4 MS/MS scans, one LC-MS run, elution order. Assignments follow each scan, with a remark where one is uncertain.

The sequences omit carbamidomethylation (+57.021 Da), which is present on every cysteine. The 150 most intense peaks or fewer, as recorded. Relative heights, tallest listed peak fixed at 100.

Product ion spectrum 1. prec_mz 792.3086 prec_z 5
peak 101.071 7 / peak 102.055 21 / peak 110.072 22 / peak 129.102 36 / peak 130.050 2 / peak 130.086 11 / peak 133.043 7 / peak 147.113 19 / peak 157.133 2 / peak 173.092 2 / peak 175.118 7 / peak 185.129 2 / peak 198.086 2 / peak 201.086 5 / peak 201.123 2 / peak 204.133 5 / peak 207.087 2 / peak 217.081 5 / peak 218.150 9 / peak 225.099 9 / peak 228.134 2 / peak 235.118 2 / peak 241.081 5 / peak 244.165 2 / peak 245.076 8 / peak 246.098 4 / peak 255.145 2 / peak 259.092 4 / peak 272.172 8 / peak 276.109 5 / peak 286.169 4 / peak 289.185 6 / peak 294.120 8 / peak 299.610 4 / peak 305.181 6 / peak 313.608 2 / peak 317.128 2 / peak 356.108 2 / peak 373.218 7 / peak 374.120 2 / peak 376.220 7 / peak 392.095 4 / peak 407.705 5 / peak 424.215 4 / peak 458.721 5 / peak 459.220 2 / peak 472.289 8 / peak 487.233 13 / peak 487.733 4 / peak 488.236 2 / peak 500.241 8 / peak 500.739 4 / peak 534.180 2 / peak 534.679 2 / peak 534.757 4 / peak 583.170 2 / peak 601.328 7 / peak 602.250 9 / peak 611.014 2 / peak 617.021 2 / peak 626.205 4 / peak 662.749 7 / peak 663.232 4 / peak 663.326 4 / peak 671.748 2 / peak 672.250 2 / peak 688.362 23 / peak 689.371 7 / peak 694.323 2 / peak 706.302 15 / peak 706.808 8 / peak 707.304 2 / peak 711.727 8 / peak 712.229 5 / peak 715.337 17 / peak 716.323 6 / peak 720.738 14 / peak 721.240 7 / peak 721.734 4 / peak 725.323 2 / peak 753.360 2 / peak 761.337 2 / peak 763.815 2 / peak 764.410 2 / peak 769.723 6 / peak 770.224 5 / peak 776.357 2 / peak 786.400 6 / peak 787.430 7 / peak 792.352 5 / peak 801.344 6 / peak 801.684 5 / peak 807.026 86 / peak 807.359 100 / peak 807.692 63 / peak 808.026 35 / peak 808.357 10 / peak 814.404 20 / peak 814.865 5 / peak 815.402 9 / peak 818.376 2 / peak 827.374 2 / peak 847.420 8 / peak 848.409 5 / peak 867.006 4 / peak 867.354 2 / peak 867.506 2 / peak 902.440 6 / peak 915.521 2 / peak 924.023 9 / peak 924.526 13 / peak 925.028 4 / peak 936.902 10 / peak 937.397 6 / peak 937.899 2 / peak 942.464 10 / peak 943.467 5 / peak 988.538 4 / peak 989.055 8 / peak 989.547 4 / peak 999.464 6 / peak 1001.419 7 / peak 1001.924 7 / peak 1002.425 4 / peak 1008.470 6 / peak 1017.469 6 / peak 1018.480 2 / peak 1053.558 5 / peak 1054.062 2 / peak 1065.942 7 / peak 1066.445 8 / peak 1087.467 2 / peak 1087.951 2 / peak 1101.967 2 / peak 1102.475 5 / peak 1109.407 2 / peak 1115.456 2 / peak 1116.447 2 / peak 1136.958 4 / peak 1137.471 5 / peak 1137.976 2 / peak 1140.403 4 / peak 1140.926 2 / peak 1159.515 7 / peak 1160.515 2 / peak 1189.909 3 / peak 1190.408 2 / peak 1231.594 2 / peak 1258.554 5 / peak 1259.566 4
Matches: {"HSS(ph)PHQS(ph)EDEEDPRNGPLEEDGERYDEDEEAAK at M+1": "fair", "HSS(ph)PHQS(ph)EDEEDPRN(deam)GPLEEDGERYDEDEEAAK": "speculative"}
A deamidated peptide is hard to tell from a heavier isotope of the unmodified one.
Measured neutral mass: 3956.507 Da (M+1 peak)
Matched peaks for the leading candidate: 101.07 [immonium Q] | 102.06 [immonium E] | 110.07 [immonium H] | 129.10 [y1-H2O] | 130.09 [y1-NH3] | 147.11 [y1] | 201.12 [y2-NH3] | 207.09 [b2-H2O] | 218.15 [y2] | 225.10 [b2] | 245.08 [b4++] | 289.19 [y3] | 294.12 [b3-H3PO4] | 313.61 [b5++] | 356.11 [internal-EDE-H2O] | 374.12 [internal-EDE] | 392.10 [b3] | 534.18 [b9-H3PO4++] | 534.68 [b9-H3PO4++ 13C] | 583.17 [b9++] | 626.21 [b5] | 706.30 [y12++] | 706.81 [y12++ 13C] | 707.30 [y12++ 13C2] | 720.74 [b12-H3PO4++] | 721.24 [b12-H3PO4++ 13C] | 763.82 [y13++] | 769.72 [b12++] | 770.22 [b12++ 13C] | 807.03 [y21+++] | 807.36 [y21+++ 13C] | 807.69 [y21+++ 13C2] | 808.03 [y21+++ 13C3] | 1258.55 [y22-H2O++]

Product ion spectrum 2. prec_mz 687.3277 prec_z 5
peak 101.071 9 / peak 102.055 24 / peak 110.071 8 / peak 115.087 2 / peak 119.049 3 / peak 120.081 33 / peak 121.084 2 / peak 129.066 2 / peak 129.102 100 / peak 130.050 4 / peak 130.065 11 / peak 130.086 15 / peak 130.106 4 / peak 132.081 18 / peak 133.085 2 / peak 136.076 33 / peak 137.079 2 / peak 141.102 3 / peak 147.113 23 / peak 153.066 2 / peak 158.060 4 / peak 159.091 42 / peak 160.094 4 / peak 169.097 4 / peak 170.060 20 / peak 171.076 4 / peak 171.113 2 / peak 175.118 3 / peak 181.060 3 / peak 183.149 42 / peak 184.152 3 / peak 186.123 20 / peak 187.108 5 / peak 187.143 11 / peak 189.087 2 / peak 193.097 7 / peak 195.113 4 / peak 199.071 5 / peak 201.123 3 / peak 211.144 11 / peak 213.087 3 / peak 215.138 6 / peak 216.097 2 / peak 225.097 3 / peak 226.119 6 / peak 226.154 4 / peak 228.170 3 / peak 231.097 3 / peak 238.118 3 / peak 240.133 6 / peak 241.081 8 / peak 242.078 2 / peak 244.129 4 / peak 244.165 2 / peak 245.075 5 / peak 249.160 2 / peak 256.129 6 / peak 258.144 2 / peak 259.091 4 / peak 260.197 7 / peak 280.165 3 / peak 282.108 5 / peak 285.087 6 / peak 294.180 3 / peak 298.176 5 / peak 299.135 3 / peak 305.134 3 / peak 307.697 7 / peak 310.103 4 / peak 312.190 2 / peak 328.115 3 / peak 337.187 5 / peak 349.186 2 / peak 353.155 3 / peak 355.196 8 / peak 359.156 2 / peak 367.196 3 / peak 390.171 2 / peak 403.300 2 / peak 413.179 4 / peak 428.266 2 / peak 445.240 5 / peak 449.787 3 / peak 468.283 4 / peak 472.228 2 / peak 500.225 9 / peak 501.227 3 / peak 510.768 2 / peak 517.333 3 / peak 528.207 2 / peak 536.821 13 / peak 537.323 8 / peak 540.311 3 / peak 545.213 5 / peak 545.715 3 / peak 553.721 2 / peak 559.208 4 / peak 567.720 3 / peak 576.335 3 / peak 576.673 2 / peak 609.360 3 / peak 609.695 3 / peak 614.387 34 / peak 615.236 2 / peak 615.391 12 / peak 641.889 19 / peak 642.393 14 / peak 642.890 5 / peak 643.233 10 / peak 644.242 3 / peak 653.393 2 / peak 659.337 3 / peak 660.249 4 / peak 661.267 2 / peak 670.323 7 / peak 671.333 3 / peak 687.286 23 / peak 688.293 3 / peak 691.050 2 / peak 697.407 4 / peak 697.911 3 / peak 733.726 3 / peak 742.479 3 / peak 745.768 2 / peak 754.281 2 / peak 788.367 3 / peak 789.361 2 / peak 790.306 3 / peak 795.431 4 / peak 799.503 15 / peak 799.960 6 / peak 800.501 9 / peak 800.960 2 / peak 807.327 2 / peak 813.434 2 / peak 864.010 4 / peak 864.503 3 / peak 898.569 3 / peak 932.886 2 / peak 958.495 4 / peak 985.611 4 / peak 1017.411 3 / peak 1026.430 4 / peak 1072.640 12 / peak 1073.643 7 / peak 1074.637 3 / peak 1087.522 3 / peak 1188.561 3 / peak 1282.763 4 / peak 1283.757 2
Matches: {"WDKDDFES(ph)EEEDVKSTQPISSVGKPASVIK at M+2": "good"}
Theoretical neutral mass: 3429.5865 Da
Share of listed intensity explained: 56%
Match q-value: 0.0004
Measured neutral mass: 3431.602 Da (M+2 peak)
Matched peaks: 101.07 [immonium Q] | 102.06 [immonium E] | 120.08 [immonium F] | 121.08 [immonium F 13C] | 129.10 [y1-H2O] | 130.09 [y1-NH3] | 147.11 [y1] | 159.09 [immonium W] | 160.09 [immonium W 13C] | 215.14 [y4-NH3++] | 226.12 [internal-SVG-H2O] | 238.12 [internal-PAS-H2O] | 240.13 [internal-ASV-H2O] | 244.13 [internal-SVG] | 256.13 [internal-PAS] | 258.14 [internal-ASV] | 260.20 [y2] | 280.17 [internal-PIS-H2O] | 298.18 [internal-PIS] | 307.70 [y6++] | 355.20 [internal-PASV] | 359.16 [internal-DKD] | 413.18 [b3-NH3] | 428.27 [y13+++] | 445.24 [internal-KSTQ] | 449.79 [y9++] | 468.28 [internal-PASVI] | 517.33 [y5] | 528.21 [b4-NH3] | 536.82 [y11++] | 537.32 [y11++ 13C] | 567.72 [b9-H3PO4++] | 576.34 [y17+++] | 576.67 [y17+++ 13C] | 609.36 [y18+++] | 609.70 [y18+++ 13C] | 614.39 [y6] | 615.39 [y6 13C] | 641.89 [y13++] | 642.39 [y13++ 13C] | 642.89 [y13++ 13C2] | 643.23 [b5-NH3] | 644.24 [b5-NH3 13C] | 660.25 [b5] | 697.41 [y14-NH3++] | 697.91 [y14-NH3++ 13C] | 733.73 [y21+++] | 742.48 [y7] | 745.77 [b11++] | 754.28 [b12-H3PO4++] | 790.31 [b6-NH3] | 799.50 [y8] | 799.96 [y16++] | 800.50 [y8 13C] | 807.33 [b6] | 864.01 [y17++] | 898.57 [y9] | 985.61 [y10] | 1072.64 [y11] | 1073.64 [y11 13C] | 1074.64 [y11 13C2] | 1282.76 [y13] | 1283.76 [y13 13C]

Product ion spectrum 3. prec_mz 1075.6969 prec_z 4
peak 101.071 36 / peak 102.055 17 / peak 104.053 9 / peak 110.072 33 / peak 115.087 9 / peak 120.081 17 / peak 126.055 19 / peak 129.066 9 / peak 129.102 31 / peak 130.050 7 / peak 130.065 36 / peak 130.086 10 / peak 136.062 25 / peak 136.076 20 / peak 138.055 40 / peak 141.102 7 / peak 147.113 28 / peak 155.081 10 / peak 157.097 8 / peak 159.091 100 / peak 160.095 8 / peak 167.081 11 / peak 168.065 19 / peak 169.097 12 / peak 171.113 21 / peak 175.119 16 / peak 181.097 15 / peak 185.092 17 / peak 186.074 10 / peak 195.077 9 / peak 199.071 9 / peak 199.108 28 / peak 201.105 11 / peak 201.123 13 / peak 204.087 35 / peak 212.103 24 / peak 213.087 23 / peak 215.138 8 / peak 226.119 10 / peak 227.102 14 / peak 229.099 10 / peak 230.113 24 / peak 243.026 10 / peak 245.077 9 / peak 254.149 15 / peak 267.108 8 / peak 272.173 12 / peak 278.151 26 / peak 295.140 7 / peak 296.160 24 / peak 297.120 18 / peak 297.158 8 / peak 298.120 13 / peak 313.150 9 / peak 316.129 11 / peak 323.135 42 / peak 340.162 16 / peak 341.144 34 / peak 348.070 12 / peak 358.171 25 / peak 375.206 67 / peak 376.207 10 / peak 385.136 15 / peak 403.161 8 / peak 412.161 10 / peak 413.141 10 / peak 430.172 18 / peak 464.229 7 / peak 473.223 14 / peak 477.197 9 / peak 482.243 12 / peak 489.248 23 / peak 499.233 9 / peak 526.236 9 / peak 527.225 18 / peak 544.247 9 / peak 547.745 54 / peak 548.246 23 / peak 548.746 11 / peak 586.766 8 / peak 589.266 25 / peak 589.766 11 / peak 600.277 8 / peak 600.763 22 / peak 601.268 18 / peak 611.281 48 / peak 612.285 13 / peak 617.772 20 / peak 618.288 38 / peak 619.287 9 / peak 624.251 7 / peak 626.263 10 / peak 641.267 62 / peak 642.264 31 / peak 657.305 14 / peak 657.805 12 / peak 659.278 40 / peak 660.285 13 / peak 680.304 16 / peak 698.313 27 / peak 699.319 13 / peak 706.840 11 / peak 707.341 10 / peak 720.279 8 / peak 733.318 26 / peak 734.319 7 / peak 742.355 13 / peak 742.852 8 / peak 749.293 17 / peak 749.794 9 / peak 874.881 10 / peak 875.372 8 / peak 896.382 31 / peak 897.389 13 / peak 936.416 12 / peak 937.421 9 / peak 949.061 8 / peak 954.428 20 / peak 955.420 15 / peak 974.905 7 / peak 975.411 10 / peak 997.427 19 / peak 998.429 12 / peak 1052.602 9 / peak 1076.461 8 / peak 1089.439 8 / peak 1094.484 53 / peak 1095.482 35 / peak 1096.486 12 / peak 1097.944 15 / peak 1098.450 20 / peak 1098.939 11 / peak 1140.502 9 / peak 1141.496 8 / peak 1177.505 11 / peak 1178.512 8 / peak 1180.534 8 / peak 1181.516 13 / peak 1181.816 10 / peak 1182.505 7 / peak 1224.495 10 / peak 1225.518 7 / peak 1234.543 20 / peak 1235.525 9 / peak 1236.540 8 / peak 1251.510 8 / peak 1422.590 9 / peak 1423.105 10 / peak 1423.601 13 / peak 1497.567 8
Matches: {"QTQWDPPTWESPGDDASLEHEAEMDLGT(ph)PTYDENPMK at M+2": "good"}
Theoretical neutral mass: 4296.7453 Da
Share of listed intensity explained: 62%
Measured neutral mass: 4298.758 Da (M+2 peak)
Matched peaks: 101.07 [a1] | 102.06 [immonium E] | 104.05 [immonium M] | 110.07 [immonium H] | 129.10 [y1-H2O] | 130.09 [y1-NH3] | 136.08 [immonium Y] | 147.11 [y1] | 155.08 [internal-PG] | 157.10 [internal-SP-CO] | 159.09 [immonium W] | 160.10 [immonium W 13C] | 167.08 [internal-SP-H2O] | 171.11 [internal-LG] | 181.10 [internal-PT-H2O] | 185.09 [internal-SP] | 199.11 [internal-PT] | 201.11 [internal-PM-CO] | 201.12 [internal-SL] | 212.10 [b2-H2O] | 213.09 [b2-NH3] | 229.10 [internal-PM] | 230.11 [b2] | 245.08 [internal-DE] | 267.11 [internal-EH] | 278.15 [y2] | 296.16 [internal-PPT] | 298.12 [internal-WE-H2O] | 316.13 [internal-WE] | 340.16 [b3-H2O] | 341.14 [b3-NH3] | 358.17 [b3] | 375.21 [y3] | 376.21 [y3 13C] | 385.14 [internal-PGDD] | 403.16 [internal-WES] | 430.17 [internal-QWD] | 477.20 [internal-PTYD] | 482.24 [internal-PPTW] | 489.25 [y4] | 526.24 [b4-H2O] | 527.23 [b4-NH3] | 544.25 [b4] | 547.75 [y9++] | 548.25 [y9++ 13C] | 548.75 [y9++ 13C2] | 589.27 [y10-H3PO4++] | 589.77 [y10-H3PO4++ 13C] | 600.28 [y5-H2O] | 611.28 [internal-PPTWE] | 612.29 [internal-PPTWE 13C] | 617.77 [y11-H3PO4++] | 618.29 [y5] | 619.29 [y5 13C] | 641.27 [b5-H2O] | 659.28 [b5] | 660.29 [b5 13C] | 698.31 [internal-PPTWES] | 699.32 [internal-PPTWES 13C] | 720.28 [internal-PTYDEN] | 733.32 [y6] | 734.32 [y6 13C] | 896.38 [y7] | 897.39 [y7 13C] | 936.42 [b8-H2O] | 937.42 [b8-H2O 13C] | 954.43 [b8] | 997.43 [y8] | 998.43 [y8 13C] | 1094.48 [y9] | 1095.48 [y9 13C] | 1096.49 [y9 13C2] | 1140.50 [b9] | 1141.50 [b9 13C] | 1234.54 [y11-H3PO4] | 1422.59 [y26-H3PO4++]

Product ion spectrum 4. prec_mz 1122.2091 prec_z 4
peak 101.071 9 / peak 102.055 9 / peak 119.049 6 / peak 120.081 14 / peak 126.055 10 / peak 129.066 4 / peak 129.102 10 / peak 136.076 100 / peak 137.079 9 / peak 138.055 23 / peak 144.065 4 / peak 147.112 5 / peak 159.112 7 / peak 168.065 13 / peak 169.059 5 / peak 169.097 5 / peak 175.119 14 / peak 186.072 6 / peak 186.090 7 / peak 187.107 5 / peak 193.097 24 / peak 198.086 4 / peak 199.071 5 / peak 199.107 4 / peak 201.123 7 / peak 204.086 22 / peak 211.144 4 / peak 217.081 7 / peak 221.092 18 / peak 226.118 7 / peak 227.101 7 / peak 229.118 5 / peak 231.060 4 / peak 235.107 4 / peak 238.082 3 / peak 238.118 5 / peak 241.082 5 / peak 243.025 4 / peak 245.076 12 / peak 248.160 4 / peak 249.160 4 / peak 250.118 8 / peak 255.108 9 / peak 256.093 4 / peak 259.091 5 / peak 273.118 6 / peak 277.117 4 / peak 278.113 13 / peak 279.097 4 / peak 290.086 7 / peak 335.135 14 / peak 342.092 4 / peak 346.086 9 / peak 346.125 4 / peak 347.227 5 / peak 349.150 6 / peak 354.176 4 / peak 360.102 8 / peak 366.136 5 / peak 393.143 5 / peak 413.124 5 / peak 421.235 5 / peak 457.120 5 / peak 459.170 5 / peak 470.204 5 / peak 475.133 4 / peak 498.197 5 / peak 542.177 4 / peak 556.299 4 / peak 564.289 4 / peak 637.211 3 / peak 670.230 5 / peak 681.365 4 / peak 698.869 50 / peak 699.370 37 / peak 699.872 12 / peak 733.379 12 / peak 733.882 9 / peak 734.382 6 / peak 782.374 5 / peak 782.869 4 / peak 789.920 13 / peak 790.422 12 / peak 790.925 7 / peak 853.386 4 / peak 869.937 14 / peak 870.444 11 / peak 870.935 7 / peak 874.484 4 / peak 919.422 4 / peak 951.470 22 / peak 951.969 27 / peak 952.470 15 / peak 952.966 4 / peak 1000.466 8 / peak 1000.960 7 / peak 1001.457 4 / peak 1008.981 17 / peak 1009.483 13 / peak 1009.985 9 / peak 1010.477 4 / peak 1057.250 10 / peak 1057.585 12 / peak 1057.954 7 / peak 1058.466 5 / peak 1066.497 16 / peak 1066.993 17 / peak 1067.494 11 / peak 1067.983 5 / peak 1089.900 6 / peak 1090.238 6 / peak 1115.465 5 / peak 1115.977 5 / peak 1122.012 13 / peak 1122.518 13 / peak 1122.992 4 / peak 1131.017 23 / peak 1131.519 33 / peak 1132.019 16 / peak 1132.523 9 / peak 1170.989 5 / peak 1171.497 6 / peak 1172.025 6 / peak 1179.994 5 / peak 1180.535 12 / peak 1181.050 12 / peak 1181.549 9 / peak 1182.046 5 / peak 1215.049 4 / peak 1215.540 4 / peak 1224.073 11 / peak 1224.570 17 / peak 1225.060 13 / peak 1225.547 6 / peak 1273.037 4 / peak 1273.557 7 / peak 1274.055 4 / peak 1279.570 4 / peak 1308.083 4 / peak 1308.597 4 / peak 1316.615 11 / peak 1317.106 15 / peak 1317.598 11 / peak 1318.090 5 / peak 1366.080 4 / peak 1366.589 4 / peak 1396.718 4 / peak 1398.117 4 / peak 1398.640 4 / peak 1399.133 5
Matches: {"GYNYDEDFEDDDLYGQSVEDDYCIS(ph)PSTAAQFIYSRR at M+2": "good", "GYNYDEDFEDDDLYGQ(deam)SVEDDYCIS(ph)PSTAAQFIYSRR at M+1": "speculative"}
A deamidated peptide is hard to tell from a heavier isotope of the unmodified one.
Theoretical neutral mass: 4482.8060 Da
Share of listed intensity explained: 68%
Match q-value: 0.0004
Measured neutral mass: 4484.807 Da (M+2 peak)
Matched peaks for the leading candidate: 101.07 [immonium Q] | 102.06 [immonium E] | 120.08 [immonium F] | 136.08 [immonium Y] | 137.08 [immonium Y 13C] | 159.11 [internal-SV-CO] | 169.10 [internal-SV-H2O] | 175.12 [y1] | 187.11 [internal-SV] | 193.10 [a2] | 201.12 [internal-DL-CO] | 217.08 [internal-DE-CO] | 221.09 [b2] | 229.12 [internal-DL] | 231.06 [internal-DD] | 245.08 [internal-DE] | 250.12 [internal-YN-CO] | 255.11 [internal-GQS-H2O] | 273.12 [internal-GQS] | 277.12 [internal-FE] | 278.11 [internal-YN] | 279.10 [internal-YD] | 335.14 [b3] | 342.09 [internal-DED-H2O] | 346.09 [internal-DDD] | 349.15 [internal-YGQ] | 360.10 [internal-DED] | 421.24 [y6++] | 459.17 [internal-DDDL] | 470.20 [a4] | 498.20 [b4] | 556.30 [y9++] | 564.29 [y4-NH3] | 698.87 [y12++] | 699.37 [y12++ 13C] | 699.87 [y12++ 13C2] | 733.38 [y13-H3PO4++] | 733.88 [y13-H3PO4++ 13C] | 734.38 [y13-H3PO4++ 13C2] | 782.37 [y13++] | 782.87 [y13++ 13C] | 789.92 [y14-H3PO4++] | 790.42 [y14-H3PO4++ 13C] | 790.93 [y14-H3PO4++ 13C2] | 869.94 [y15-H3PO4++] | 870.44 [y15-H3PO4++ 13C] | 951.47 [y16-H3PO4++] | 951.97 [y16-H3PO4++ 13C] | 952.47 [y16-H3PO4++ 13C2] | 952.97 [y16-H3PO4++ 13C3] | 1000.47 [y16++] | 1000.96 [y16++ 13C] | 1001.46 [y16++ 13C2] | 1008.98 [y17-H3PO4++] | 1009.48 [y17-H3PO4++ 13C] | 1009.99 [y17-H3PO4++ 13C2] | 1057.95 [y17++] | 1066.50 [y18-H3PO4++] | 1066.99 [y18-H3PO4++ 13C] | 1067.49 [y18-H3PO4++ 13C2] | 1115.47 [y18++] | 1131.02 [y19-H3PO4++] | 1131.52 [y19-H3PO4++ 13C] | 1132.02 [y19-H3PO4++ 13C2] | 1132.52 [y19-H3PO4++ 13C3] | 1170.99 [y19-H2O++] | 1171.50 [y19-H2O++ 13C] | 1179.99 [y19++] | 1180.54 [y20-H3PO4++] | 1224.07 [y21-H3PO4++] | 1224.57 [y21-H3PO4++ 13C] | 1273.04 [y21++] | 1316.62 [y23-H3PO4++] | 1317.11 [y23-H3PO4++ 13C] | 1317.60 [y23-H3PO4++ 13C2] | 1318.09 [y23-H3PO4++ 13C3] | 1396.72 [y12] | 1398.12 [y24-H3PO4++]

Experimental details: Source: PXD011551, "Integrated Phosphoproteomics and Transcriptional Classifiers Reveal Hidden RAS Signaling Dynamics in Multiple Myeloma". Sample from Homo sapiens. Cells lysed in guanidine HCl, trypsin digested, desalted on C18, phosphopeptides enriched by Fe3+-IMAC; nanoLC 3.5 h gradient on C18, Q Exactive Plus, data-dependent HCD, label-free. Sample conditions: health: multiple myeloma; strain: AMO-1; extract: phosphopeptide enrichment (Fe3+-IMAC). Cleaved with trypsin. Fragmentation by HCD; spectra measured on Q Exactive Plus.